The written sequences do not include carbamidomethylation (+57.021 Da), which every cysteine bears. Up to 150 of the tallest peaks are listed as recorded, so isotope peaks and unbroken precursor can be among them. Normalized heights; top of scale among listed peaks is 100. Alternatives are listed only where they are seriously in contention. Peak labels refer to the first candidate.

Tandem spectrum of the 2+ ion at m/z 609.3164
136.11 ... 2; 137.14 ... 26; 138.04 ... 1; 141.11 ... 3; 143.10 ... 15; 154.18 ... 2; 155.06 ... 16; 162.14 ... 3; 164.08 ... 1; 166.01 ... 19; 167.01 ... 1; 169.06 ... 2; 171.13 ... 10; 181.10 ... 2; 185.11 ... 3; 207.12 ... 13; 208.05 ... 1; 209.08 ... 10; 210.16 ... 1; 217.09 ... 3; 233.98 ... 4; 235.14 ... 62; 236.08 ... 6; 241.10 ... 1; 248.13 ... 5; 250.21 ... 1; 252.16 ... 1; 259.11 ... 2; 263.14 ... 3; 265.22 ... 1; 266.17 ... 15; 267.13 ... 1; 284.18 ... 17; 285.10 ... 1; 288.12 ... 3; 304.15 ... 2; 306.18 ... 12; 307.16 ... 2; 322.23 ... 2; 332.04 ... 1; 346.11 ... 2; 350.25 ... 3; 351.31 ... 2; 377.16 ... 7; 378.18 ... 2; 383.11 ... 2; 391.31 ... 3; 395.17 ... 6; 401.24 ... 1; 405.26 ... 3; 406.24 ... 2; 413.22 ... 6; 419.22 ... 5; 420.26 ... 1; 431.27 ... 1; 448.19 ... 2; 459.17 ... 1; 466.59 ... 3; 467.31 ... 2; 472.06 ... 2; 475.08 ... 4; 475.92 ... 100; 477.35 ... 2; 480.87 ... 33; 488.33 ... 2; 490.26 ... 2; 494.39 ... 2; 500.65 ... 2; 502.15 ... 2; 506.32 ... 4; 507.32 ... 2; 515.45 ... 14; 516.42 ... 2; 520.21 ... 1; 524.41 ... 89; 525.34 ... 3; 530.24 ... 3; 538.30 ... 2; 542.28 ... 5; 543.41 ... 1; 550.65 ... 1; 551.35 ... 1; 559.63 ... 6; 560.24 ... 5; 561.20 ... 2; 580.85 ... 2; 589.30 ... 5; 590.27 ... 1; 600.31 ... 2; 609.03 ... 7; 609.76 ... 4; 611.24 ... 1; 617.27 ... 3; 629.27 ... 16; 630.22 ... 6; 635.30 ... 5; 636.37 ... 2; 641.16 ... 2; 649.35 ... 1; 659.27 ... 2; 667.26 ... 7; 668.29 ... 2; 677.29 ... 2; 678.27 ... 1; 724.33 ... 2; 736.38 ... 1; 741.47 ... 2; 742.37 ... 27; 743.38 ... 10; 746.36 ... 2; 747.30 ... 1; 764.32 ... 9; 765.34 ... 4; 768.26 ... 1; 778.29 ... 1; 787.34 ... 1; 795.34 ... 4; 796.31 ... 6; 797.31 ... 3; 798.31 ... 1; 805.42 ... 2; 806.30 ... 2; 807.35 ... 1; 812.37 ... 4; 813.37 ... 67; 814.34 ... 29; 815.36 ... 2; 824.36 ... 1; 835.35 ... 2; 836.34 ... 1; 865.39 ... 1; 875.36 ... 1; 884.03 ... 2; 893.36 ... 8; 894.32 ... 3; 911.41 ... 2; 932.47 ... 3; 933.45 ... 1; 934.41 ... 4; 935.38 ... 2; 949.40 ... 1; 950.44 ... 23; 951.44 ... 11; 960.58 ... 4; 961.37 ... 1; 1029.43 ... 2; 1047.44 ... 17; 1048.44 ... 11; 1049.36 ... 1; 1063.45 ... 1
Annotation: y1 +K[+8.0142] 155.06, y2 +E 284.18, y3 +E 413.22, y4 +E 542.28, y5 +S 629.27, y6 +L 742.37, y7 +A 813.37, y8 +H 950.44, y8++ 475.92, y9 +P 1047.44, y9++ 524.41, b2 +VA 171.13, b4 +PH 405.26, b6 +AL 589.30, b9 +SEE 934.41, y1-H2O 137.14, y2-H2O 266.17, y3-H2O 395.17, y5-H2O++ 306.18, y7-H2O 795.34, y8-H2O 932.47, y9-H2O 1029.43, y9-H2O++ 515.45, a2 143.10, a4 377.16, y4 M+1 543.41, b6 M+1 590.27, y5 M+1 630.22, y6 M+1 743.38, y7 M+1 814.34, b9 M+1 935.38, y8 M+1 951.44, y9 M+1 1048.44
Possible peptides:
1) VAPHALSEEEK[+8.0142] | very strong
Chemical formula: C46[13C]6H84N12[15N]2O19 | Monoisotopic mass: 1216.6179 Da | Mass error: +0.3 ppm | Bonds covered: 9 of 10 | From protein: Importin-11 (IPO11, Q9UI26) | Position in protein: 77-87 | Species: Homo sapiens | Measured neutral mass: 1216.618 Da | Stretches of unproven order: V1-A2

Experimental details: Sample origin: Homo sapiens. Acquisition instrument: Orbitrap Fusion. Fragment tolerance: 0.5 m/z.